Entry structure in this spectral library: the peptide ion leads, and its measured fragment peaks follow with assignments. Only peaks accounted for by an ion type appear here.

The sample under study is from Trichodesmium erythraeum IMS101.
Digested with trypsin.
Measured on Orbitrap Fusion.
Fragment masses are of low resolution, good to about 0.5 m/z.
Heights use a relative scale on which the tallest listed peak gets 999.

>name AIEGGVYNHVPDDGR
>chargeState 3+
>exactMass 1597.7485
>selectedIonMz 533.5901
m/z (Th)	Height	label
157.20	588	a_2
175.18	62	y_1
185.19	127	b_2
232.21	357	y_2
347.19	306	y_3
398.21	78	y_7(2+)
542.27	63	y_5-NH3
559.30	999	y_5
560.26	313	y_5 isotope
643.31	102	y_12(2+)
658.33	216	y_6
659.32	94	y_6 isotope
707.89	77	y_13(2+)
795.38	182	y_7
796.37	101	y_7 isotope
909.48	139	y_8
910.49	66	y_8 isotope
1072.50	97	y_9
1073.50	64	y_9 isotope
//
Assignment confidence: very strong, 99%

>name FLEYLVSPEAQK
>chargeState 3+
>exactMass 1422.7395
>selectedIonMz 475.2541
m/z (Th)	Height	label
136.05	443	Y immonium
233.17	573	a_2
261.20	606	b_2
346.18	448	y_3
390.16	671	b_3
553.26	527	b_4
572.33	999	y_5
573.31	450	y_5 isotope
659.32	854	y_6
//
Assignment confidence: strong, 95%

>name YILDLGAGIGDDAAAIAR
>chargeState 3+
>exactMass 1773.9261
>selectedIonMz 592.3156
m/z (Th)	Height	label
136.07	264	Y immonium
157.08	142	y_1-H2O
175.15	173	y_1
249.16	313	a_2
277.14	139	b_2
342.14	168	y_3-NH3
359.16	204	y_3
430.22	535	y_4
431.23	122	y_4 isotope
459.18	120	b_9(2+)
501.34	505	y_5
502.23	177	y_5 isotope
572.31	635	y_6
573.25	252	y_6 isotope
675.29	129	b_6
687.35	365	y_7
802.45	157	y_8
803.42	352	b_8
841.43	153	y_9-H2O
859.41	999	y_9
860.34	282	y_9 isotope
1029.55	161	y_11
//
Assignment confidence: very strong, 99%

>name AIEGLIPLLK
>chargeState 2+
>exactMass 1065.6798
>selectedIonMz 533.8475
m/z (Th)	Height	label
157.15	744	a_2
185.12	156	b_2
260.17	160	y_2
470.35	999	y_4
471.30	214	y_4 isotope
583.38	159	y_5
753.51	175	y_7
882.53	185	y_8
//
Assignment confidence: very strong, 99%

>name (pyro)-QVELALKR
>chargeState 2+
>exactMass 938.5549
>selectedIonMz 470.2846
m/z (Th)	Height	label
157.09	157	y_1-H2O
158.10	187	y_1-NH3
175.15	588	y_1
183.15	428	a_2
211.16	214	b_2
244.16	168	y_4(2+)
300.69	140	y_5(2+)
303.24	229	y_2
340.21	302	b_3
416.29	451	y_3
417.15	143	y_3 isotope
453.18	270	b_4
487.32	999	y_4
488.30	330	y_4 isotope
600.34	307	y_5
712.41	129	y_6-NH3
729.48	370	y_6
//
Assignment confidence: very strong, 99%

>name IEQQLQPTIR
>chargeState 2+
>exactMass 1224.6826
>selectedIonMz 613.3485
m/z (Th)	Height	label
175.12	95	y_1
215.14	180	a_2
243.14	130	b_2
353.21	129	b_3-H2O
371.26	106	b_3 or y_3-H2O
468.32	49	y_4-H2O
469.28	108	y_4-NH3
481.28	58	b_4-H2O
483.28	193	y_8-H2O(2+)
486.34	999	y_4
487.31	213	y_4 isotope
499.24	73	b_4
596.35	107	y_5-H2O
597.39	155	y_5-NH3
727.44	682	y_6
728.45	220	y_6 isotope
838.52	81	y_7-NH3
855.52	501	y_7
856.49	196	y_7 isotope
966.49	132	y_8-NH3
967.48	62	y_8-NH3 isotope
983.57	342	y_8
984.54	176	y_8 isotope
1095.61	44	y_9-NH3
1112.60	113	y_9
//
Assignment confidence: very strong, 99%